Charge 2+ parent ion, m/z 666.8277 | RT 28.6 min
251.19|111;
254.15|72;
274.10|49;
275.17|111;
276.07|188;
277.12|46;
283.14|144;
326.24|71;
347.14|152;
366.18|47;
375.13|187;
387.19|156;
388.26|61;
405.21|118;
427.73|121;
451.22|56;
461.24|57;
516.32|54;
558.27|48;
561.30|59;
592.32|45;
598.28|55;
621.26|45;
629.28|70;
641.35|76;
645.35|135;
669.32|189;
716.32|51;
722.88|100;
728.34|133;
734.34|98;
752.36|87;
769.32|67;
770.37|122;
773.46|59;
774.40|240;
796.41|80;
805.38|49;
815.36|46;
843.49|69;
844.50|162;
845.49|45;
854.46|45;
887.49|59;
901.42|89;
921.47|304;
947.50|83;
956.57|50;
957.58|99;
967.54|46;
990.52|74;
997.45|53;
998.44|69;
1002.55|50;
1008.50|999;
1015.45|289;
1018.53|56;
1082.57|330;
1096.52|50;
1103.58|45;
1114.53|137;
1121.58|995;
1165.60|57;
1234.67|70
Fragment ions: 387.19 [b4], 598.28 [b6], 669.32 [b7], 770.37 [b8], 1015.45 [b10], 1114.53 [b11], 254.15 [b3-H2O], 752.36 [b8-H2O], 997.45 [b10-H2O], 1096.52 [b11-H2O]
Ranked matches:
  LSADPNATMNVSL (confidence 0.99)
Modifications: none; Molecular formula: C55H93N15O21S; Matched intensity: 15%; Bond coverage: 6 of 12; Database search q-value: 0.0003; Protein: Type VI secretion system-associated protein (MXAN_4807, Q1D305); Species: Myxococcus xanthus; Precursor neutral mass: 1331.641 Da; Peptide ends: one end was not made by the enzyme

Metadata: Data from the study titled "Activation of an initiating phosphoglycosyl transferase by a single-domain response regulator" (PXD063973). This sample is of Myxococcus xanthus DK 1622 origin. Sample details: strain: DK1622 background; material: cells. enzyme=trypsin. Peptides were fragmented with HCD and the spectra were recorded on Orbitrap Exploris 480.